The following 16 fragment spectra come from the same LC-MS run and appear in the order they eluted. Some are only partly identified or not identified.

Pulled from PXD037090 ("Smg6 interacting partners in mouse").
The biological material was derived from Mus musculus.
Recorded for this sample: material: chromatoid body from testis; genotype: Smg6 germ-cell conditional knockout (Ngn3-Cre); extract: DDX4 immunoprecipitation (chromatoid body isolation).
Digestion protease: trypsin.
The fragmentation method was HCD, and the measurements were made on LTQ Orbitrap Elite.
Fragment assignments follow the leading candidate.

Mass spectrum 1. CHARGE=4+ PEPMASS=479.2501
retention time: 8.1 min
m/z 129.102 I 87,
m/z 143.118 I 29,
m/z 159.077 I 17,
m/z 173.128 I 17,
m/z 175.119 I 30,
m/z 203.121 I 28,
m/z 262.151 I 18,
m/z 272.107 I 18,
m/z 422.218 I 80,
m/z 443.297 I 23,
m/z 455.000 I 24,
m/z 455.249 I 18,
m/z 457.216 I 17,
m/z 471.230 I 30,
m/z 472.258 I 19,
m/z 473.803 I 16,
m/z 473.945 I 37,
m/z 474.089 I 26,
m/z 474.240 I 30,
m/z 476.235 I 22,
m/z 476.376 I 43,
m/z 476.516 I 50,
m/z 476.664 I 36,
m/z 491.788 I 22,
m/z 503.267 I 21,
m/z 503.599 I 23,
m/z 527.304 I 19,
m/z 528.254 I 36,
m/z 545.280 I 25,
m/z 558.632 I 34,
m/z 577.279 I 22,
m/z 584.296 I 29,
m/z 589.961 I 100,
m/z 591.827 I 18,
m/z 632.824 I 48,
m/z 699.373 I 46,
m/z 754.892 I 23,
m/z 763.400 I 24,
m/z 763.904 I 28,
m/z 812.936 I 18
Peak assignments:
mz,ion
443.30,y4
491.79,y9++
527.30,y10++ +A
591.83,y11++ +E
699.37,y13++ +SQ
763.40,y14++ +Q
812.94,y15++ +V
159.08,b2 +AS
589.96,b17+++
129.10,y1-H2O
754.89,y14-NH3++
272.11,b3-H2O
763.90,y14++ isotope
Rank 1: ASMVQSQEAPKQDAPAKK (prob. 0.99)
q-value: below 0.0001

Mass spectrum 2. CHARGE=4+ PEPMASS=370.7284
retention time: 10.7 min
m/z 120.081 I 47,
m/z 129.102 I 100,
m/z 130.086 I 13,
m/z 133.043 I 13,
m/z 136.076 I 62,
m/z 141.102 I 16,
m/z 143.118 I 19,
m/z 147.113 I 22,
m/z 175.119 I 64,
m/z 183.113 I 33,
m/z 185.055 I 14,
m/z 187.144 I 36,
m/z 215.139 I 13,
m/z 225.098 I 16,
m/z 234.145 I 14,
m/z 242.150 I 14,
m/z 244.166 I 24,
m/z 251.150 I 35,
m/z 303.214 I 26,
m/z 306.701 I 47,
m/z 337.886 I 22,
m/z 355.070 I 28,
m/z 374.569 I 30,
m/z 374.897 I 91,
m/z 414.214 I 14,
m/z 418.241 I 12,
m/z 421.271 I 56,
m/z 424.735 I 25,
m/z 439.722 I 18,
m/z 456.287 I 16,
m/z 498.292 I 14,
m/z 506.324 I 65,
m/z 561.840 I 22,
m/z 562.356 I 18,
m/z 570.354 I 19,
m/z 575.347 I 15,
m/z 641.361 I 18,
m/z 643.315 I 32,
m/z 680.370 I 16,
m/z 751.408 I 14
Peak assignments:
mz,ion
147.11,y1 +K
244.17,y2 +P
641.36,y6
575.35,b10++
129.10,y1-H2O
130.09,y1-NH3
Rank 1: INELIKKPNVSPK (prob. 0.90)
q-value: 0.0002

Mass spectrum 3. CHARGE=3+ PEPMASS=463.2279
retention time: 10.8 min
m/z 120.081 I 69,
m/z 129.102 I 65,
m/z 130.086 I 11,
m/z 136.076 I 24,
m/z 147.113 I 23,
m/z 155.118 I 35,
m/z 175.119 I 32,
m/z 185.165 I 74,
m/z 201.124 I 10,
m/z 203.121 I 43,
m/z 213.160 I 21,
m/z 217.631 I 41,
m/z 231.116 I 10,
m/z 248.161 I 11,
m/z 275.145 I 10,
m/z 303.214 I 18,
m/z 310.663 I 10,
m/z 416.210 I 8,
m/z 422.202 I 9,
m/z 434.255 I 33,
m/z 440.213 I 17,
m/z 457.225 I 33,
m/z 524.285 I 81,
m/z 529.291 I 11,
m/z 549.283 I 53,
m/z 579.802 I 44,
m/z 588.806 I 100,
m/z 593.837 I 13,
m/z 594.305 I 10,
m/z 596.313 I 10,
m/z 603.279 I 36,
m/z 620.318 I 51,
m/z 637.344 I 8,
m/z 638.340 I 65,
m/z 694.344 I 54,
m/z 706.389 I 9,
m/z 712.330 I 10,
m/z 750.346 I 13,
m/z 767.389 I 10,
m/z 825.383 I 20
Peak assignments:
mz,ion
175.12,y1 +R
303.21,y2 +K
434.26,y3 +M
217.63,y3++
549.28,y4 +D
275.15,y4++
620.32,y5 +A
310.66,y5++
767.39,y6 +F
440.21,b4-H2O
603.28,b5-H2O
750.35,b6-H2O
457.23,p-H2O+++
120.08,F immonium
136.08,Y immonium
Rank 1: EAKEYFADMKR (prob. 0.99)
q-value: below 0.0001

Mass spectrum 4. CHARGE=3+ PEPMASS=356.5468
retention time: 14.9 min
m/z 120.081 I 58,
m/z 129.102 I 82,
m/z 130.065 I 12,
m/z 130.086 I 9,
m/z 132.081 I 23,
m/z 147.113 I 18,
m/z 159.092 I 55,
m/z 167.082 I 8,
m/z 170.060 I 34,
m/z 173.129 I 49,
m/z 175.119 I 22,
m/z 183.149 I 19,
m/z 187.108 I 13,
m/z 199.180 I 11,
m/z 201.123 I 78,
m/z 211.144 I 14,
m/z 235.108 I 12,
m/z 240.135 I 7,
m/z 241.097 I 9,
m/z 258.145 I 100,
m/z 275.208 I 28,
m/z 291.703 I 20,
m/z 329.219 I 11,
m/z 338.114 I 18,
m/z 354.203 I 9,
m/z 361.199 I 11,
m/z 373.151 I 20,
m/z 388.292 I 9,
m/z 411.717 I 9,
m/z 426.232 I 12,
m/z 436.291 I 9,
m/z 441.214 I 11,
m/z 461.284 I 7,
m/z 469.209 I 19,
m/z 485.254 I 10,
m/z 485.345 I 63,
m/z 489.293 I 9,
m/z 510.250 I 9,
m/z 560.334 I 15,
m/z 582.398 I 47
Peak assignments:
mz,ion
147.11,y1 +K
275.21,y2 +K
388.29,y3 +I
485.35,y4 +P
582.40,y5 +P
291.70,y5++
373.15,b3 +WAD
129.10,y1-H2O
130.09,y1-NH3
436.29,internal PPIK
159.09,W immonium
Rank 1: WADLPPIKK (prob. 0.99)
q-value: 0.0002

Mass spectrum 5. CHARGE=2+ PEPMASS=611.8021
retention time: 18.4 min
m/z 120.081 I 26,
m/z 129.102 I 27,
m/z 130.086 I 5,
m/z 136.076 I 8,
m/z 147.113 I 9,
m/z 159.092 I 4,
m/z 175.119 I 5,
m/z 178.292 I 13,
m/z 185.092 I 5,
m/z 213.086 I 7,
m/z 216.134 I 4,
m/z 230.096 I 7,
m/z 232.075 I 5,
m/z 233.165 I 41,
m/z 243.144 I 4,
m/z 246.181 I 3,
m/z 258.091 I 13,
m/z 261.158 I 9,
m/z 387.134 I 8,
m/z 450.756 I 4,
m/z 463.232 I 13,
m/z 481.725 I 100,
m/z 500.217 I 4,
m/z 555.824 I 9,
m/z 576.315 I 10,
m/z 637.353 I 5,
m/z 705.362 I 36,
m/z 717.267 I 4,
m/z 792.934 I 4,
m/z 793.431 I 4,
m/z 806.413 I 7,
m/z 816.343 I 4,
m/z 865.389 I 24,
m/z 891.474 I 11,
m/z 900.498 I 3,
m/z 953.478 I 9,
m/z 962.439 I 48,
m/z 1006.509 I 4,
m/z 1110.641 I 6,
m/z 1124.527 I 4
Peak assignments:
mz,ion
147.11,y1 +K
246.18,y2 +V
463.23,y4 +GC[+57.0215]
576.32,y5 +I
705.36,y6 +E
865.39,y7 +C[+57.0215]
962.44,y8 +P
481.73,y8++
261.16,b2 +FL
129.10,y1-H2O
130.09,y1-NH3
233.17,a2
230.10,internal PC[+57.0215]-CO
258.09,internal PC[+57.0215]
387.13,internal PC[+57.0215]E
500.22,internal LPC[+57.0215]E
717.27,internal PC[+57.0215]EIGC[+57.0215]
120.08,F immonium
Rank 1: FLPC[+57.0215]EIGC[+57.0215]VK (prob. 0.99)
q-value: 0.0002

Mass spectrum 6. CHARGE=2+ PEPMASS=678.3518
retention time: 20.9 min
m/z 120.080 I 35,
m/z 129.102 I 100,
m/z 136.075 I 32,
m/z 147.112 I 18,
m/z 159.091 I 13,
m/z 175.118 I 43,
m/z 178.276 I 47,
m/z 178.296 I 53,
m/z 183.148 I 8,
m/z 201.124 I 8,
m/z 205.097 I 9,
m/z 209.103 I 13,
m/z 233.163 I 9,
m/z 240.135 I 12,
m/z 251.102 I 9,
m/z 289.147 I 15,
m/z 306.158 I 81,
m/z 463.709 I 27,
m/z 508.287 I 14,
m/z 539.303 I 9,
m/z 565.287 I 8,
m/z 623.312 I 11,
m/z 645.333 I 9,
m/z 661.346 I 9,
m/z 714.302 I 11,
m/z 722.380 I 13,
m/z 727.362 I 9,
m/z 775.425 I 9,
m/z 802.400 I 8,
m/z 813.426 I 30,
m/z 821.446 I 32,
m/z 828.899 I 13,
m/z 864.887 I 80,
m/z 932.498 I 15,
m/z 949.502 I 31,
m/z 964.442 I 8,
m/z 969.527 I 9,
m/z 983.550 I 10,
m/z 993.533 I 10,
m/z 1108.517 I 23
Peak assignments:
mz,ion
175.12,y1 +R
508.29,y4 +VFS
623.31,y5 +D
722.38,y6 +V
821.45,y7 +V
949.50,y8 +Q
539.30,y9++ +K
251.10,a2
120.08,F immonium
136.08,Y immonium
Rank 1: DYKQVVDVFSR (prob. 0.99)
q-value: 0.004

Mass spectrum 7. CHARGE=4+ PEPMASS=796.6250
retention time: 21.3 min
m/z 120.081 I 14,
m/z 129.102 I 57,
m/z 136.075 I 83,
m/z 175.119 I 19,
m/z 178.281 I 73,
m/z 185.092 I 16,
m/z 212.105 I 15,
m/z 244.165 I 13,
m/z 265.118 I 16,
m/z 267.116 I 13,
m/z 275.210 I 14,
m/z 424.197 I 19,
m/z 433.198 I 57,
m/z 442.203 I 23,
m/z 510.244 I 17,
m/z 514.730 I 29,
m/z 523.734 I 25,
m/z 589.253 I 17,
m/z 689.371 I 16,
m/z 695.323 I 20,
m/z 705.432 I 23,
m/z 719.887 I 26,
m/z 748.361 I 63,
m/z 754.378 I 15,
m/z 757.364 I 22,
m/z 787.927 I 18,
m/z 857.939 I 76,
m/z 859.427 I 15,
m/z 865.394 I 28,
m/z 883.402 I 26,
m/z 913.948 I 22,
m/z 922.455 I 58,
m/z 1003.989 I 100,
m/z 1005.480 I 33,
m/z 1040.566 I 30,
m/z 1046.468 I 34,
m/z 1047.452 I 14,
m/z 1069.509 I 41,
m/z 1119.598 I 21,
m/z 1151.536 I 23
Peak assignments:
mz,ion
244.17,y2 +PK
689.37,y6
1119.60,y10
719.89,y12++ +YR
857.94,y14++ +FE
922.46,y15++ +E
1003.99,y16++ +Y
1069.51,y17++ +M
695.32,b7
883.40,b9 +ST
442.20,b9++
1046.47,b10 +Y
523.73,b10++
589.25,b11++ +M
129.10,y1-H2O
913.95,y15-NH3++
865.39,b9-H2O
433.20,b9-H2O++
514.73,b10-H2O++
185.09,internal PS
265.12,internal TY
120.08,F immonium
136.08,Y immonium
Rank 1: SHRDAGASTYMYEFEYRPSFVSAMRPK (prob. 0.90)
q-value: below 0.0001

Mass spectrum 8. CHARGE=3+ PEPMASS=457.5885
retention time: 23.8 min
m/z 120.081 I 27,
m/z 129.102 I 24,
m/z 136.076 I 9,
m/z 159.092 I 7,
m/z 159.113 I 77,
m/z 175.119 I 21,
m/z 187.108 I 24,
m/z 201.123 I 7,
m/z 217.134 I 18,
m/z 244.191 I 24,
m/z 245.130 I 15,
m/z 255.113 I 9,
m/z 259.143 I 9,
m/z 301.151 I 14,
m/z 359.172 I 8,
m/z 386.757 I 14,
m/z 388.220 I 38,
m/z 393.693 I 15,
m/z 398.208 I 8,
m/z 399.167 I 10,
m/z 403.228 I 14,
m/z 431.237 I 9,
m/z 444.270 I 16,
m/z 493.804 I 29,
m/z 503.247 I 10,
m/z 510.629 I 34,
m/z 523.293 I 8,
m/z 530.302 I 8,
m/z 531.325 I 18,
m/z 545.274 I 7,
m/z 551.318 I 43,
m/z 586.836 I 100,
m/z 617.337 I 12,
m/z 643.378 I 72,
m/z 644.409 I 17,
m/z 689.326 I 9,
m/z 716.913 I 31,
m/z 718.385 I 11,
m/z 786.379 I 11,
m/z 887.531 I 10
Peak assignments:
mz,ion
388.22,y4
503.25,y5 +D
689.33,y6 +W
786.38,y7 +P
393.69,y7++
129.10,y1-H2O
187.11,y2-NH3
159.09,W immonium
Rank 1: VKIMLPWDPSGK (prob. 0.90)
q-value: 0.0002
Probable second peptide in the scan: SVNPFLADVDKLKLDR (4+, m/z 458.26): y1 175.12, b3 301.15, y3 403.23, y4 531.33, b5 545.27, y5 644.41, y7 887.53

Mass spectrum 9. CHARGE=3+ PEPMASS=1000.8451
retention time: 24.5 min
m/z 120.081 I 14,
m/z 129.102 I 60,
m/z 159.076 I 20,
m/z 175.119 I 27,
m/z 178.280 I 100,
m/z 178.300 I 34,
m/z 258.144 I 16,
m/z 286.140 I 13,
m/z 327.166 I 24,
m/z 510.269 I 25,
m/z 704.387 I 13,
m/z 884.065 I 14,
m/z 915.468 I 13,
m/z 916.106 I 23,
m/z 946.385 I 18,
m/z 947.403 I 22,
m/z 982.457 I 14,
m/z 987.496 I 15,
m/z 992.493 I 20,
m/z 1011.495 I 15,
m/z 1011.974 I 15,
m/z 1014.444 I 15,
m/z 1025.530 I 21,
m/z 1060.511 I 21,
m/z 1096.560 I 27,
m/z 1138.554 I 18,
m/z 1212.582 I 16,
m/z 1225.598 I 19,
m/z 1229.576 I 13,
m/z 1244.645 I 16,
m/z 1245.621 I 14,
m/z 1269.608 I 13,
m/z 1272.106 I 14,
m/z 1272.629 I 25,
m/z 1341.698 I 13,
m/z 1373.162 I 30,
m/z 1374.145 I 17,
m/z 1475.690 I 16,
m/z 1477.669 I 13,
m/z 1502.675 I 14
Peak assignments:
mz,ion
704.39,y6
1025.53,y9 +GYT
1096.56,y10 +A
1225.60,y11 +E
1475.69,y13 +SY
987.50,y18++
159.08,b2 +SA
258.14,b3 +V
1341.70,b13
129.10,y1-H2O
327.17,b4-H2O
Rank 1: SAVSINDQLVKEGLASYEAGYTLKDNSK (prob. 0.90)
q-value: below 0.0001

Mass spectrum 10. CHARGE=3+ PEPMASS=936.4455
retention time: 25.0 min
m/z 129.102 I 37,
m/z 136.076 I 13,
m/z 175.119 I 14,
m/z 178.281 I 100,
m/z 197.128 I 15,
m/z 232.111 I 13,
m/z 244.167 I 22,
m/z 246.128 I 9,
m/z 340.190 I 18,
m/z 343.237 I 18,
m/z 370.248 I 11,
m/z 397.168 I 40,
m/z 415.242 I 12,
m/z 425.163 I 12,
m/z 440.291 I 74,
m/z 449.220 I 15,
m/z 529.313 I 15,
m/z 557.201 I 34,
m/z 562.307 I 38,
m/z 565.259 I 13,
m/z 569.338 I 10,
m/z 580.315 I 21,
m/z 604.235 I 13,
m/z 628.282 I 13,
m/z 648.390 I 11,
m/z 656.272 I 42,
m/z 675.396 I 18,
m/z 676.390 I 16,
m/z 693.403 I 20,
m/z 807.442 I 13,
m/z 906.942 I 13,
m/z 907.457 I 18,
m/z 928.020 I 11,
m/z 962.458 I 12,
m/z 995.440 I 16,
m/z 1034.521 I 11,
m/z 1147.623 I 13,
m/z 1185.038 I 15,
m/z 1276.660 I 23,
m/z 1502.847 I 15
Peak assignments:
mz,ion
343.24,y3 +PVK
440.29,y4 +P
569.34,y5 +E
906.94,y15++
397.17,b3 +C[+57.0215]VH
557.20,b4 +C[+57.0215]
656.27,b5 +V
995.44,b8 +PLE
129.10,y1-H2O
962.46,y16-H2O++
232.11,a2
340.19,internal PLE
604.24,internal PFDED
136.08,Y immonium
Rank 1: C[+57.0215]VHC[+57.0215]VPLEPFDEDYLNHLEPPVK (prob. 0.90)
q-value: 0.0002

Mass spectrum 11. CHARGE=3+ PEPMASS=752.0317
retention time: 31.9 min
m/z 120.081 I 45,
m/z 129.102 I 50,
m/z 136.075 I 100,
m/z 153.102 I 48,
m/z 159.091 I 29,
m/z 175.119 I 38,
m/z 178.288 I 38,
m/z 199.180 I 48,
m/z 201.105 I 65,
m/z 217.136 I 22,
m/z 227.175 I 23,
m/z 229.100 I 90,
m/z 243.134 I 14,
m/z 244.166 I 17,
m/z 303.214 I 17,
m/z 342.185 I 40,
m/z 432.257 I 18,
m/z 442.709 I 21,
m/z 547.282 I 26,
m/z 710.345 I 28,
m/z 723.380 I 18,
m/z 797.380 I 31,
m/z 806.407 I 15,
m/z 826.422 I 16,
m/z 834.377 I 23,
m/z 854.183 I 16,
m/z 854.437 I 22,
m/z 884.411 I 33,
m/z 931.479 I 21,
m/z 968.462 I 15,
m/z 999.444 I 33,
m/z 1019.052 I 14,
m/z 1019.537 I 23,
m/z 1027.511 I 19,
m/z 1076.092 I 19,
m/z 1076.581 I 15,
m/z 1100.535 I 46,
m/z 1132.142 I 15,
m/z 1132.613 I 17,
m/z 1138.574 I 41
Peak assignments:
mz,ion
175.12,y1 +R
834.38,b7
120.08,F immonium
136.08,Y immonium
Rank 1: HIDSAYFYQNEEEVGLAIR (prob. 0.60)

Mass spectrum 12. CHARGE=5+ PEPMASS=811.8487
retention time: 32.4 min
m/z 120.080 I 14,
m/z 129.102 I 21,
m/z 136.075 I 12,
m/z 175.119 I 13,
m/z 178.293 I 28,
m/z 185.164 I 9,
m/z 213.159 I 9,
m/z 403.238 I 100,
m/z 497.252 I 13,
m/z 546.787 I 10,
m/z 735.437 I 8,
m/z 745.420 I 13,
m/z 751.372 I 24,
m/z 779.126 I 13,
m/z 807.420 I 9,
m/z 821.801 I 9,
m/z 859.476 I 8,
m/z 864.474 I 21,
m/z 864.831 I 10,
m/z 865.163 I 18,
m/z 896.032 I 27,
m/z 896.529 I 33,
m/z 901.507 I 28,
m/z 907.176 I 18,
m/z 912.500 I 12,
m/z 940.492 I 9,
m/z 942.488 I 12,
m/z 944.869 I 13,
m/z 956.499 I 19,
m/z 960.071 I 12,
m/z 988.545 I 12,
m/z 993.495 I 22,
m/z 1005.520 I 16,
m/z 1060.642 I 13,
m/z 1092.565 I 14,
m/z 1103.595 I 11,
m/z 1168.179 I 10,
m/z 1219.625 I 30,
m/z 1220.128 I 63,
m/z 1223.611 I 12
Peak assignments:
mz,ion
175.12,y1 +R
896.03,y16++
960.07,y17++ +K
821.80,y22+++
907.18,y24+++ +QQ
944.87,y25+++ +I
988.55,y26+++ +M
751.37,b8
993.50,b10 +IE
497.25,b10++
1092.57,b11 +V
546.79,b11++
1223.61,b12 +M
129.10,a2
896.53,y16++ isotope
Rank 1: VGHLSEGAIEVMIQQENTSIKPILQVINIRPISTGNR (prob. 0.90)
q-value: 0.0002

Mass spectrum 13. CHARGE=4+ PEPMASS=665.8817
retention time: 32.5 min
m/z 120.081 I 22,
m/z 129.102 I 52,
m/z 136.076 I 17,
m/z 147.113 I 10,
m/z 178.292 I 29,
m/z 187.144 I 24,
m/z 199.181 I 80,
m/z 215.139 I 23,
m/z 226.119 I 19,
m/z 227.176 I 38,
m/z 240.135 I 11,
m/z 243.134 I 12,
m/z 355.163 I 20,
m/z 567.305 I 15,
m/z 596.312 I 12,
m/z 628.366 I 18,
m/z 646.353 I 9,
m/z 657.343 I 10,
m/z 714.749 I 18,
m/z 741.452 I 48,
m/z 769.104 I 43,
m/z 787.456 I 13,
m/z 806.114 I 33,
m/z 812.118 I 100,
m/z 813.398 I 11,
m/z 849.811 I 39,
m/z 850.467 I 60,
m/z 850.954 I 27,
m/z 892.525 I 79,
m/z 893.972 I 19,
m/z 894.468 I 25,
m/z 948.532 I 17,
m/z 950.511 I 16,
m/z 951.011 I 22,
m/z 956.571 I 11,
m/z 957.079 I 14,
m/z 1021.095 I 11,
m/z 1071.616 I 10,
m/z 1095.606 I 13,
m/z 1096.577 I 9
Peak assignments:
mz,ion
147.11,y1 +K
787.46,y13++
892.53,y15++ +PL
956.57,y16++ +K
1021.10,y17++ +E
1071.62,y18++ +T
714.75,y18+++
769.10,y19+++ +Y
812.12,y20+++ +E
849.81,y21+++ +L
227.18,b2 +LL
129.10,y1-H2O
199.18,a2
215.14,internal LE-CO
243.13,internal LE
136.08,Y immonium
957.08,y16++ isotope
Rank 1: LLEYTEKPLYQNLRDILLQGLK (prob. 0.90)
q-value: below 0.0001

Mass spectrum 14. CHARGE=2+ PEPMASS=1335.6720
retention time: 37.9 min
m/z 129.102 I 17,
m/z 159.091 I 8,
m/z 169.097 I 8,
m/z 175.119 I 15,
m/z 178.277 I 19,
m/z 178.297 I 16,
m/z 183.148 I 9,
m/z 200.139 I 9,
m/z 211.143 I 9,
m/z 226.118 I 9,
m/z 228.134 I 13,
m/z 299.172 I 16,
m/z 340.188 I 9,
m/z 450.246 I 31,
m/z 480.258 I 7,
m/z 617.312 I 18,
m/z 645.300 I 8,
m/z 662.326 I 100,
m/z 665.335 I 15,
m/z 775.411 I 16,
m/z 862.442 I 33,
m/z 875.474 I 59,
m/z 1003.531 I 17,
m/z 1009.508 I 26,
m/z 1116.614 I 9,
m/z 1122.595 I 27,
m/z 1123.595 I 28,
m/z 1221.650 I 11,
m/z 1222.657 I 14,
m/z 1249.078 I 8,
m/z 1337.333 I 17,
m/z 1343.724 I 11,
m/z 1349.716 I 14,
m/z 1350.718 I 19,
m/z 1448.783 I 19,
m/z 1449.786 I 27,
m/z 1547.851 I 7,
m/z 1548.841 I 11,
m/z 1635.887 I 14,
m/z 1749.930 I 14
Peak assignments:
mz,ion
175.12,y1 +R
450.25,y3 +FQ
662.33,y5 +PD
775.41,y6 +I
862.44,y7 +S
1009.51,y8 +F
1122.60,y9 +L
1221.65,y10 +V
1349.72,y11 +Q
1448.78,y12 +V
1547.85,y13 +V
228.13,b2 +NL
645.30,y5-NH3
200.14,a2
183.15,internal IP-CO
211.14,internal IP
1123.60,y9 isotope
1222.66,y10 isotope
1350.72,y11 isotope
1449.79,y12 isotope
Rank 1: NLGNSC[+57.0215]YLNSVVQVLFSIPDFQR (prob. 0.99)
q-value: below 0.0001

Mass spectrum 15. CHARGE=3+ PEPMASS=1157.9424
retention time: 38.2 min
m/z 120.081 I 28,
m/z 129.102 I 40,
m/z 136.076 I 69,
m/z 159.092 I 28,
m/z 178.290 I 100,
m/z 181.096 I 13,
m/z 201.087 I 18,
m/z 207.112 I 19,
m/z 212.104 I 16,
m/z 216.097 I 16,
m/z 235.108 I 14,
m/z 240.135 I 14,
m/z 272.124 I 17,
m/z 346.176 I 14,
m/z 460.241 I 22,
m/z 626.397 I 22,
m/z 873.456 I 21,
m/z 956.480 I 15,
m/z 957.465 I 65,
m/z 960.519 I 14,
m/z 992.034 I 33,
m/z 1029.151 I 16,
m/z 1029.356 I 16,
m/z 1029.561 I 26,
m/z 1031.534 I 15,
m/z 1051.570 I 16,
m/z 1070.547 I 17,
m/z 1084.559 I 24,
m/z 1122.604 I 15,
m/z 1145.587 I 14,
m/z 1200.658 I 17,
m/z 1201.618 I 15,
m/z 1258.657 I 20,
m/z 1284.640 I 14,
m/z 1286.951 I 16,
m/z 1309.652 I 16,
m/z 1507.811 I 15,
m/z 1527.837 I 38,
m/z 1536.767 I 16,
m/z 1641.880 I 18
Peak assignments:
mz,ion
460.24,y4
957.47,y9
1070.55,y10 +I
1201.62,b20++
129.10,y1-H2O
120.08,F immonium
Rank 1: IETELRDIC[+57.0215]NDVLSLLEKFLIPNASQPESK (prob. 0.60)

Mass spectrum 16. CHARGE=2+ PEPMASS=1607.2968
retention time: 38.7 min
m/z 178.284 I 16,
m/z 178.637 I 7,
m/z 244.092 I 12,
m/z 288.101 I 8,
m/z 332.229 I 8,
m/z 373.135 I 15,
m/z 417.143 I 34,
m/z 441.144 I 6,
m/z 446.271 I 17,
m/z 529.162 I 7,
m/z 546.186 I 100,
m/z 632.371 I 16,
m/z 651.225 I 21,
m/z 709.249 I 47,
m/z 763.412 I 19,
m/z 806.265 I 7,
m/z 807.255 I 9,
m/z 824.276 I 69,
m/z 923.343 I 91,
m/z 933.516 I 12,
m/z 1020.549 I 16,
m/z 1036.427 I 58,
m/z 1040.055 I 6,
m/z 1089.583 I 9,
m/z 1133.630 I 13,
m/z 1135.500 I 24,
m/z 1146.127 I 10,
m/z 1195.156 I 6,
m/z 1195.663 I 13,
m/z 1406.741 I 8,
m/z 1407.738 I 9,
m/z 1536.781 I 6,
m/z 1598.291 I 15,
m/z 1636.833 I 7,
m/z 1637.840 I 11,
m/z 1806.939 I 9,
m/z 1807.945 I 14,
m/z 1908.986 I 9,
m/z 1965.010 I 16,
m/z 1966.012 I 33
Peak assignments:
mz,ion
332.23,y3 +GKK
446.27,y4 +N
632.37,y6 +SV
763.41,y7 +M
933.52,y9 +GI
1020.55,y10 +S
1133.63,y11 +L
1406.74,y13 +C[+57.0215]I
1636.83,y15 +TE
1806.94,y17 +GL
1965.01,y19 +GT
1195.16,y23++
529.16,b4-H2O
807.26,b6-H2O
1598.29,p-H2O++
1195.66,y23++ isotope
1407.74,y13 isotope
1637.84,y15 isotope
1807.95,y17 isotope
1966.01,y19 isotope
Rank 1: [+42.0106]-MDEEYDVIVLGTGLTEC[+57.0215]ILSGIMSVNGKK (prob. 0.90)
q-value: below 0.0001